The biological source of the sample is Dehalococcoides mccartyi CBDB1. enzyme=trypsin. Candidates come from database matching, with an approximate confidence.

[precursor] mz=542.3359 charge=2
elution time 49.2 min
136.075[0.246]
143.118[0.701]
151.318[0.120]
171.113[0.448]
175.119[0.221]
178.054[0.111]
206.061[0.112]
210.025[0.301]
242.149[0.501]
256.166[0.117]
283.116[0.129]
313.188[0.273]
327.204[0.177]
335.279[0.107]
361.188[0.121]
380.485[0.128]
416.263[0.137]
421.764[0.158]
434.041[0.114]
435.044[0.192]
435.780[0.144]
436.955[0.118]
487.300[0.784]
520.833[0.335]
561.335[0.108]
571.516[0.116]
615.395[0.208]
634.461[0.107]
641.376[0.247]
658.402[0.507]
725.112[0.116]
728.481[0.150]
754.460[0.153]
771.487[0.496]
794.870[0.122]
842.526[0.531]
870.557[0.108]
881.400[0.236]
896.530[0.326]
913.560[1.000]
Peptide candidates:
1. AVAALK(carb)AQLR, good, 90%
Chemical formula: C47H86N16O13
Calculated monoisotopic mass: 1082.6560 Da
Protein: Chaperonin GroEL (groEL, Q3ZYW8)
Location: 122-131
Precursor neutral mass: 1082.657 Da
Order taken from the database: A1-V2, Q8-L9
Matched peaks: 143.12 [a2], 171.11 [b2], 175.12 [y1], 242.15 [b3], 256.17 [int AAL], 313.19 [b4], 416.26 [y3], 421.76 [y7 2+], 487.30 [y4], 641.38 [y5-NH3], 658.40 [y5], 754.46 [y6-NH3], 771.49 [y6], 842.53 [y7], 896.53 [y8-NH3], 913.56 [y8]